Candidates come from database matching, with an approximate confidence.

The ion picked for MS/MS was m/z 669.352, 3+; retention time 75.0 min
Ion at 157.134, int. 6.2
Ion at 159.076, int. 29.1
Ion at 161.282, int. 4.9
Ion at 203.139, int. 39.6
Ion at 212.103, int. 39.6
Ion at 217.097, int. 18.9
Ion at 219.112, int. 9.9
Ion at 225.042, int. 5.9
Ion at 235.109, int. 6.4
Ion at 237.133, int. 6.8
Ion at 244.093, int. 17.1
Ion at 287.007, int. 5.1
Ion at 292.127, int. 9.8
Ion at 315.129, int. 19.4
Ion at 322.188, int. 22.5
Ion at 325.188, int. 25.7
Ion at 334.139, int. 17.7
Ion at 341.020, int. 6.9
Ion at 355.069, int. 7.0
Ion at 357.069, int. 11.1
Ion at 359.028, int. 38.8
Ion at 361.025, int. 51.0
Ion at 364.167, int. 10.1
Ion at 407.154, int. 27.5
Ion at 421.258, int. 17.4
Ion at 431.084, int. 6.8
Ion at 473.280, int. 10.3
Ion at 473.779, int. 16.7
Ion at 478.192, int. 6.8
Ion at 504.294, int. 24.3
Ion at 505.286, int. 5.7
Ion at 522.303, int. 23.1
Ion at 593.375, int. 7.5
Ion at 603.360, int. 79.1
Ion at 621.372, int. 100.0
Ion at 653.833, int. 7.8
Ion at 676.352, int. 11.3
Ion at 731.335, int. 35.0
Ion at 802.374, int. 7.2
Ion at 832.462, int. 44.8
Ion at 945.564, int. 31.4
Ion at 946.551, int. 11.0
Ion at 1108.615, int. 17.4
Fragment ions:
- y2+, 203.139
- b3+, 322.188
- b4+, 421.258
- b5+, 522.303
- b6+, 621.372
- b8+, 832.462
- b9++, 473.280
- b10+, 1108.615
- b12++, 676.352
- b5-H2O+, 504.294
- b6-H2O+, 603.360
- a2+, 157.134
- a6+, 593.375
- int(SA), 159.076
- int(PN), 212.103
- int(FS-H2O), 217.097
- int(AF), 219.112
- int(FS), 235.109
- int(HV), 237.133
- int(QD), 244.093
- int(YQ), 292.127
- int(QDA), 315.129
- int(PNL), 325.188
- int(DAF), 334.139
- int(YQD), 407.154
- int(YQDA), 478.192
- int(PNLYQD), 731.335
Top hit: LAHVTVPNLYQDAFFSAL
Probability: 99%
Modified residues: none
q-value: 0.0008
Source protein: N-alpha-acetyltransferase NAT5 (NAT5, Q08689)
Protein's organism: Saccharomyces cerevisiae
Termini: one end was not made by the enzyme

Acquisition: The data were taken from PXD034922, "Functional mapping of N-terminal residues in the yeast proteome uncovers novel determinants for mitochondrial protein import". Taxonomy: Saccharomyces cerevisiae. The sample: strain: BY4741; material: cells; genotype: ARD1-protein A tagged; treatment: bait Ard1p (NatA); extract: IgG affinity purification of translating ribosomes (sel-TRAP). The digestion used trypsin. Instrument: Q Exactive; fragmentation: HCD.